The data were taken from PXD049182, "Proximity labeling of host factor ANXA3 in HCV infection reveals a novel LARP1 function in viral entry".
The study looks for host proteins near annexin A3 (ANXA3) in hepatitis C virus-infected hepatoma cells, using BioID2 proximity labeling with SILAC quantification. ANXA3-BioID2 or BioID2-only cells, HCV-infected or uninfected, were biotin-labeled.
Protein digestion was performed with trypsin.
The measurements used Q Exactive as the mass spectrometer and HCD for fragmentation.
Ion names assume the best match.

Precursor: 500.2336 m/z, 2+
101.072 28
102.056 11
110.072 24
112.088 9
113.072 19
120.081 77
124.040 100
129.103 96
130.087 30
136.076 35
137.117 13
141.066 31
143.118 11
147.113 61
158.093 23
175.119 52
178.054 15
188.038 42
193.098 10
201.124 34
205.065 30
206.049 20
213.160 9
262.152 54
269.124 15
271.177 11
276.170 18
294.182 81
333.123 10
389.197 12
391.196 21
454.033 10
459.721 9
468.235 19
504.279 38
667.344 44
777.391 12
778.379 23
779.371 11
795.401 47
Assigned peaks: 175.119 -> y1 +R; 262.152 -> y2 +S; 391.196 -> y3 +E; 504.279 -> y4 +L; 667.344 -> y5 +Y; 795.401 -> y6 +Q; 205.065 -> b2 +GM(ox); 333.123 -> b3 +Q; 158.093 -> y1-NH3; 777.391 -> y6-H2O; 778.379 -> y6-NH3; 389.197 -> y6-H2O²⁺; 141.066 -> b2-CH4SO; 269.124 -> b3-CH4SO; 468.235 -> precursor-CH4SO²⁺; 101.072 -> imm Q; 102.056 -> imm E; 112.088 -> imm R-NH3; 136.076 -> imm Y
Best match: GM(ox)QYLESR 99%
Molecular formula: C41H66N12O15S
Monoisotopic mass: 998.4491 Da
Precursor mass error: +3.5 ppm
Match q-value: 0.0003
Measured neutral mass: 998.453 Da
Residues whose order the peaks leave open: G1-M2